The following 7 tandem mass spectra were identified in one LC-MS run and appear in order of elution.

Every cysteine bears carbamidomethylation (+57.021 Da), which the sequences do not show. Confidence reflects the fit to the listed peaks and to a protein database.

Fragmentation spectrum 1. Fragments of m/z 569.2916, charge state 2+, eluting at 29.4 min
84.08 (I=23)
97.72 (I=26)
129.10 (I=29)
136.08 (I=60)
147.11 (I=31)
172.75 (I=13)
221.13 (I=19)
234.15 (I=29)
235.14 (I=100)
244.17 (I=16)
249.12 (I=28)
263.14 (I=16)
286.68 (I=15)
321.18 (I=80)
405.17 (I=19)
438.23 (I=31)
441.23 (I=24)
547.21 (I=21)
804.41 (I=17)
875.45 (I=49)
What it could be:
1. YVASEDKTPK | 90%
Molecular formula: C50H80N12O18; Matched intensity: 58%; Residues the ladder does not order: Y1-V2, S4-T8
Peak annotations: 147.11 y1; 244.17 y2; 804.41 y7; 875.45 y8; 438.23 y8(2+); 263.14 b2; 129.10 y1-18; 235.14 a2; 84.08 imm K-17; 136.08 imm Y

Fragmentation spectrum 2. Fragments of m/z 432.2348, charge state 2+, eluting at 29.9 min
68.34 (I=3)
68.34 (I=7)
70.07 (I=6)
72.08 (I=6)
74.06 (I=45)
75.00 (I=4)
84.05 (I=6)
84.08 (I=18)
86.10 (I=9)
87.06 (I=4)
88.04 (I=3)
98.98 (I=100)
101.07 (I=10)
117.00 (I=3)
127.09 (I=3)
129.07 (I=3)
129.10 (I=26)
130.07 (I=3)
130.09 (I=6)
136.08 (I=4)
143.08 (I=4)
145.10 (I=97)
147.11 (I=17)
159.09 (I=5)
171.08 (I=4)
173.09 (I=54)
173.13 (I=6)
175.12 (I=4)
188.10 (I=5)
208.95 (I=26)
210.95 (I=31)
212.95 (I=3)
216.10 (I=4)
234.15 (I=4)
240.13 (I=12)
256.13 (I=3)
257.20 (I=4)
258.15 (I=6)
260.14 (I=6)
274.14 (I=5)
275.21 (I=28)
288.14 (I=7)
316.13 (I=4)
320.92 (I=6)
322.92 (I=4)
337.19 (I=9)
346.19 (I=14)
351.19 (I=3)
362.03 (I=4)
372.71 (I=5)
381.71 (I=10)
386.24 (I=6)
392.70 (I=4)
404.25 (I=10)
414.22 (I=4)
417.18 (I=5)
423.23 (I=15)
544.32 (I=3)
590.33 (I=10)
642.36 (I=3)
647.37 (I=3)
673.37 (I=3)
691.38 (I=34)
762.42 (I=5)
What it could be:
1. TATWEKK | 99%
Molecular formula: C39H62N10O12; Matched intensity: 62%; Residues the ladder does not order: none
Peak annotations: 147.11 y1; 275.21 y2; 404.25 y3; 590.33 y4; 691.38 y5; 346.19 y5(2+); 762.42 y6; 381.71 y6(2+); 173.09 b2; 274.14 b3; 129.10 y1-18; 130.09 y1-17; 257.20 y2-18; 386.24 y3-18; 673.37 y5-18; 337.19 y5-18(2+); 372.71 y6-18(2+); 256.13 b3-18; 74.06 a1; 145.10 a2; 423.23 parent-18(2+); 240.13 int. EK-18; 258.15 int. EK; 260.14 int. TW-28; 288.14 int. TW; 316.13 int. WE; 417.18 int. TWE; 84.05 imm E-18; 84.08 imm K-17; 159.09 imm W

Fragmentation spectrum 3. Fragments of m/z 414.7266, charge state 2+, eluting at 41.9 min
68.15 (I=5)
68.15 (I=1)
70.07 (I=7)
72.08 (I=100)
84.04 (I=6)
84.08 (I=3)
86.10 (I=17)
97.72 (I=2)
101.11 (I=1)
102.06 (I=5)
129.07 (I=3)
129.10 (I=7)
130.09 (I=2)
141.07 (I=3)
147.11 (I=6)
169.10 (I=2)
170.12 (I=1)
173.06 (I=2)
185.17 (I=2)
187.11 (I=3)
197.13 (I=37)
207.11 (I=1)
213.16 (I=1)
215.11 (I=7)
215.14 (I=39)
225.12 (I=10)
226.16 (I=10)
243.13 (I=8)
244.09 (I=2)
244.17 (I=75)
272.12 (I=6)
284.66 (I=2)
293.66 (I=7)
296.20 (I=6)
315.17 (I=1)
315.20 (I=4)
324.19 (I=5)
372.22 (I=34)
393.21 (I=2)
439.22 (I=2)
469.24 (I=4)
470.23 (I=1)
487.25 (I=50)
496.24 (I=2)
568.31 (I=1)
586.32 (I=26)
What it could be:
1. ELVDGAPK | 99%
Molecular formula: C36H61N9O13; Matched intensity: 86%; Residues the ladder does not order: E1-L2
Peak annotations: 147.11 y1; 244.17 y2; 315.20 y3; 372.22 y4; 487.25 y5; 586.32 y6; 293.66 y6(2+); 243.13 b2; 129.10 y1-18; 130.09 y1-17; 226.16 y2-18; 469.24 y5-18; 568.31 y6-18; 284.66 y6-18(2+); 225.12 b2-18; 324.19 b3-18; 439.22 b4-18; 496.24 b5-18; 102.06 a1; 215.14 a2; 129.07 int. GA; 169.10 int. AP; 173.06 int. DG; 185.17 int. LV-28; 213.16 int. LV; 244.09 int. DGA; 272.12 int. VDG; 70.07 imm P; 72.08 imm V; 84.04 imm E-18; 84.08 imm K-17; 86.10 imm L/I; 101.11 imm K

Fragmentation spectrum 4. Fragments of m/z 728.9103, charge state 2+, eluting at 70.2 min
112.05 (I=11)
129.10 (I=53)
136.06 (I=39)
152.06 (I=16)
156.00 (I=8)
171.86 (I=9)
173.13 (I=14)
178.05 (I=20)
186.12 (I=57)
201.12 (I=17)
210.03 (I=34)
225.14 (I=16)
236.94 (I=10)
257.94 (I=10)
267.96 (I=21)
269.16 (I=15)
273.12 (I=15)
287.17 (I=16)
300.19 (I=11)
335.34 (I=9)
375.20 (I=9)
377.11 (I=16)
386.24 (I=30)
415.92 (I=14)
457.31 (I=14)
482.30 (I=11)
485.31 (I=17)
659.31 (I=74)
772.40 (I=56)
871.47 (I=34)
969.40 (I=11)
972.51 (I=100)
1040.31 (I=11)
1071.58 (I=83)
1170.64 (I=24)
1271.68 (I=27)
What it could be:
1. GKTVVTVLPSNGER | 99%
Molecular formula: C62H109N19O21; Matched intensity: 63%; Residues the ladder does not order: G1-K2, P9-R14
Peak annotations: 659.31 y6; 772.40 y7; 871.47 y8; 972.51 y9; 1071.58 y10; 1170.64 y11; 1271.68 y12; 186.12 b2; 287.17 b3; 386.24 b4; 485.31 b5; 269.16 b3-18; 457.31 a5; 173.13 int. TV-28; 201.12 int. TV; 300.19 int. TVV

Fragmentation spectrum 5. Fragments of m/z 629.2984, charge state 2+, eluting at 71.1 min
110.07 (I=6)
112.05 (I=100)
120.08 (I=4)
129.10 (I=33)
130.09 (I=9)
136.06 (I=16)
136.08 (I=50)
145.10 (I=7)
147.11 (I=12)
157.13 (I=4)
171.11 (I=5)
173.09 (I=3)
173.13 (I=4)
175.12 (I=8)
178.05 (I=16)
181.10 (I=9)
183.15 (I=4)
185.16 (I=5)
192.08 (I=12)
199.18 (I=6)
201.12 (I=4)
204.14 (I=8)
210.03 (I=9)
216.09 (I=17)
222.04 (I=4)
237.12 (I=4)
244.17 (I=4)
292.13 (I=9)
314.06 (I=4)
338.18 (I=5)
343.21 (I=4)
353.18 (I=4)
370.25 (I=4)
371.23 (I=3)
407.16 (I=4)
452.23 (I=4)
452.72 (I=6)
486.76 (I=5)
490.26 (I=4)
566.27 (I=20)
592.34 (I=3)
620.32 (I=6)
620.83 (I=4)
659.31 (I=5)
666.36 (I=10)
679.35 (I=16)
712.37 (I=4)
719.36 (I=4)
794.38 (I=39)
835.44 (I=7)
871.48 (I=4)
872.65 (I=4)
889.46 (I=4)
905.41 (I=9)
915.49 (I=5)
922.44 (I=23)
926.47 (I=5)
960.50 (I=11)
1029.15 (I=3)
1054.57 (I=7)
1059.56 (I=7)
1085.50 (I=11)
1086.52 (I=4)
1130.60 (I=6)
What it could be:
1. ATYQDINNYR | 99%
Molecular formula: C54H80N16O19; Matched intensity: 32%; Residues the ladder does not order: A1-T2
Peak annotations: 175.12 y1; 338.18 y2; 452.23 y3; 566.27 y4; 679.35 y5; 794.38 y6; 922.44 y7; 1085.50 y8; 173.09 b2; 905.41 y7-17; 452.72 y7-18(2+); 145.10 a2; 407.16 int. YQD; 136.08 imm Y
Probably co-isolated: KAVAGLSEDQLK (2+), giving 147.11 y1; 370.25 b4; 719.36 y6; 889.46 y8; 960.50 y9; 1059.56 y10; 1130.60 y11

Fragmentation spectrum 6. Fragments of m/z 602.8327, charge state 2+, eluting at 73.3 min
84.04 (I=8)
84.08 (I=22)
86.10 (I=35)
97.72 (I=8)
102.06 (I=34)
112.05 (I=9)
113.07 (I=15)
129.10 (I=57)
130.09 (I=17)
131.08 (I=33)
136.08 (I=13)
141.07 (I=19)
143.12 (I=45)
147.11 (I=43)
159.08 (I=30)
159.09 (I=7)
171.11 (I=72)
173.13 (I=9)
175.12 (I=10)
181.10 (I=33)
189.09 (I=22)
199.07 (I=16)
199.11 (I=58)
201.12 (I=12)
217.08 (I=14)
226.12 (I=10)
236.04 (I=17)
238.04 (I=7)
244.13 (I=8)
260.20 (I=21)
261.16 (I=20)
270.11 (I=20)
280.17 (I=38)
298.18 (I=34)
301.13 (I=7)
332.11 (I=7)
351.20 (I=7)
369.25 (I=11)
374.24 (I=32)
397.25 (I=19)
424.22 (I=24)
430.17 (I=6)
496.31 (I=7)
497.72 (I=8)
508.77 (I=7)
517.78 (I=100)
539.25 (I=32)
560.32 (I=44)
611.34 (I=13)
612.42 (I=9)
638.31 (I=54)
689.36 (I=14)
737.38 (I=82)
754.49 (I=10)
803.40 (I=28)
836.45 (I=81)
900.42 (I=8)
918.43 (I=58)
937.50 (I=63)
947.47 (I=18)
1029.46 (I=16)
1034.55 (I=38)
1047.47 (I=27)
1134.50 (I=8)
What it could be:
1. VAPTVVVDYNK | 99%
Molecular formula: C55H89N13O17; Matched intensity: 61%; Residues the ladder does not order: V1-A2
Peak annotations: 147.11 y1; 261.16 y2; 424.22 y3; 539.25 y4; 638.31 y5; 737.38 y6; 836.45 y7; 937.50 y8; 1034.55 y9; 517.78 y9(2+); 171.11 b2; 129.10 y1-18; 130.09 y1-17; 244.13 y2-17; 508.77 y9-18(2+); 351.20 b4-18; 143.12 a2; 173.13 int. TV-28; 181.10 int. PT-18; 199.11 int. PT; 201.12 int. TV; 280.17 int. PTV-18; 298.18 int. PTV; 397.25 int. PTVV; 496.31 int. PTVVV; 611.34 int. PTVVVD; 84.08 imm K-17; 136.08 imm Y
Probably co-isolated: ASEDNEWNLK (2+), giving 159.08 b2; 260.20 y2; 374.24 y3; 560.32 y4; 689.36 y5; 803.40 y6; 918.43 y7; 1047.47 y8; 1134.50 y9

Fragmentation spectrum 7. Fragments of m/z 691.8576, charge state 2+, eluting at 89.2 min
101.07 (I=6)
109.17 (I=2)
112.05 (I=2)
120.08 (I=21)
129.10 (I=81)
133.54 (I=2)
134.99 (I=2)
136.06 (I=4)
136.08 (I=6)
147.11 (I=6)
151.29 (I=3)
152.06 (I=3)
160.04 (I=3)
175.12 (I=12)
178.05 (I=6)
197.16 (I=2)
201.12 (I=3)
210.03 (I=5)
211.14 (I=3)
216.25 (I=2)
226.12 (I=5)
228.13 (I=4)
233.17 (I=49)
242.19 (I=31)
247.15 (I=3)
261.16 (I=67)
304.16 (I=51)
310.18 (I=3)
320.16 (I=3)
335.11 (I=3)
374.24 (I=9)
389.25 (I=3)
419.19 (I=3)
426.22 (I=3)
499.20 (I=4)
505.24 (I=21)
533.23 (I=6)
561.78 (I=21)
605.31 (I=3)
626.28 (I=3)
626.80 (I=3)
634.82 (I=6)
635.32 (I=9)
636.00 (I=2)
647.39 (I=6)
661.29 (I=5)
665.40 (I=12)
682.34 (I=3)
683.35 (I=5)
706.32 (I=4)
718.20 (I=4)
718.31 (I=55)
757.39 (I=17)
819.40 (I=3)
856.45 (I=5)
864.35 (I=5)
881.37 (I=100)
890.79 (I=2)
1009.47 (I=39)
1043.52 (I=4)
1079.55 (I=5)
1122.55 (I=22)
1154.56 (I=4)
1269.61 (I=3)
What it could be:
1. LFLKYGQNDER | 99%
Molecular formula: C62H95N17O19; Matched intensity: 72%; Residues the ladder does not order: none
Peak annotations: 175.12 y1; 304.16 y2; 419.19 y3; 533.23 y4; 661.29 y5; 718.31 y6; 881.37 y7; 1009.47 y8; 505.24 y8(2+); 1122.55 y9; 561.78 y9(2+); 1269.61 y10; 635.32 y10(2+); 261.16 b2; 374.24 b3; 665.40 b5; 1079.55 b9; 864.35 y7-17; 626.80 y10-17(2+); 647.39 b5-18; 233.17 a2; 683.35 parent-17(2+); 242.19 int. LK; 389.25 int. FLK; 101.07 imm Q; 120.08 imm F; 136.08 imm Y

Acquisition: The sample was prepared from Staphylococcus aureus. The study examines how the atypical small RNA RsaC of Staphylococcus aureus controls the oxidative stress response, manganese import and nutritional immunity. Label-free proteomics compared cytoplasmic proteins of tested strains grown for 6 h in BHI or in manganese-depleted (chelex-treated) BHI with or without added MnCl2. The protease here was trypsin.